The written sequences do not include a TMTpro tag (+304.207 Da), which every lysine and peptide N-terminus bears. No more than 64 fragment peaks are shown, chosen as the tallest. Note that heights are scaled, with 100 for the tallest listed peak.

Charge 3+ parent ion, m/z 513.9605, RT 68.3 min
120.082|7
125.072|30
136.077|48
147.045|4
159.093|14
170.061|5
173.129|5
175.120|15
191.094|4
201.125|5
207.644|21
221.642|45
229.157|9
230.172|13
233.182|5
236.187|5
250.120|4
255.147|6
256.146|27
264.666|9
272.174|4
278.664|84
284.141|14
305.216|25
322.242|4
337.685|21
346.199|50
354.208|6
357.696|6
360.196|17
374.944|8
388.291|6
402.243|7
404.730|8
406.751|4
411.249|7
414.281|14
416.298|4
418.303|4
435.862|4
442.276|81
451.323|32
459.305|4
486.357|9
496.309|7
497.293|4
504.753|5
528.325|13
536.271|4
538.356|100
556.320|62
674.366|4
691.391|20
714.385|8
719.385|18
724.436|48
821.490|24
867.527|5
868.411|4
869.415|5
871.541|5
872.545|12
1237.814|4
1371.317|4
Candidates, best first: {"HNYPWSK": 0.95}
Molecular formula: C60[13C]14H108N14[15N]4O17; Explained intensity: 67%; Protein match: Protein FAM91A1 (Fam91a1, Q3UVG3); Residues: 11-17; Taxon: Mus musculus; Order taken from the database: none
Fragment annotation:
136.08: Y immonium
159.09: W immonium
221.64: b1++
256.15: int PW-CO
278.66: b2++
284.14: int PW
305.22: whole tag
354.21: y3-NH3++
360.20: b3++
402.24: y4-H2O++
411.25: y4++
414.28: a1
442.28: b1
451.32: y1
528.33: a2
536.27: b6-H2O++
538.36: y2
556.32: b2
691.39: a3
719.39: b3
724.44: y3
821.49: y4

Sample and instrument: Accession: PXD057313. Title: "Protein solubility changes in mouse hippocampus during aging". The analysed material came from Mus musculus. Recorded for this sample: run type: fraction series; material: hippocampus; fraction: 10. The protease here was trypsin. Tandem mass spectra were obtained on Orbitrap Exploris 480 by means of HCD fragmentation.